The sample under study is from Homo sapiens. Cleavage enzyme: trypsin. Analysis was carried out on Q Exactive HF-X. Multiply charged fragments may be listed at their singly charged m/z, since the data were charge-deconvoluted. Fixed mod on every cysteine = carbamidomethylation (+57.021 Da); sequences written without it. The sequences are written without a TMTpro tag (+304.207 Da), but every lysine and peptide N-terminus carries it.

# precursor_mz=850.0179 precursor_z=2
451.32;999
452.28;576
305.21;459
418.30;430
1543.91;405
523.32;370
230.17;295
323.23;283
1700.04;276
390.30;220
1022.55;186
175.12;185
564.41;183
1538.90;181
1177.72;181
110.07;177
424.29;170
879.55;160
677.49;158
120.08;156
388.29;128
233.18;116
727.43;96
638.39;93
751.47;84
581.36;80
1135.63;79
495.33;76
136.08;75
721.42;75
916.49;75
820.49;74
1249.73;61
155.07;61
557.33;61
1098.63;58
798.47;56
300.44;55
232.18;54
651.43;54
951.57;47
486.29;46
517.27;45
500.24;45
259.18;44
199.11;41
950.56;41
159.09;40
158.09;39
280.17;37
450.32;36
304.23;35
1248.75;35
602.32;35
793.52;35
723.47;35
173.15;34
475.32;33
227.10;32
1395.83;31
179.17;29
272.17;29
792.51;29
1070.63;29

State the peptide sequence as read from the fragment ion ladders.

The uncharged mass of the precursor at m/z 850.0179 (2+) is 1698.021 Da.

Series: y; read from: C-terminus; start: water plus a proton (19.018):
y1 451.32: +432.30 = K(+304.21)
y2 564.41: +113.09 = L/I
y3 677.49: +113.08 = L/I
y4 792.51: +115.02 = D
y5 879.55: +87.04 = S
Interval from the last y ion to the full peptide (MH+): 819.48 = a stretch that the mass alone does not identify

The b series goes from the N-terminus, and its starting value is a proton (1.007):
b1 452.28: +451.27 = F with the terminal +304.21
b2 523.32: +71.04 = A
b4 721.42: +198.10 = a gap (could be P + T, in either order)
b5 820.49: +99.07 = V
b7 1022.55: +202.06 = a gap (could be A + M, or D + S, in either order)
b8 1135.63: +113.08 = L/I
Gap from the last b ion to MH+ - H2O: 545.39 = a gap (could be K(+304.21) + L/I, in either order)

Result: FA[198.10]VSDLLK, incomplete where a mass is shown. L = Leu or Ile.

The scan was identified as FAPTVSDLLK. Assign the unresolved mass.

PT weighs 198.100, for the gap of 198.10.
Total: 1698.021 Da calculated, 1698.021 Da from the precursor.

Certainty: very strong, 99%
Ions assigned: 120.08 = immonium F; 305.21 = whole tag; 424.29 = a1; 451.32 = y1; 452.28 = b1; 495.33 = a2; 500.24 = int(PTVSD); 523.32 = b2; 564.41 = y2; 677.49 = y3; 721.42 = b4; 792.51 = y4; 820.49 = b5; 879.55 = y5; 1022.55 = b7; 1135.63 = b8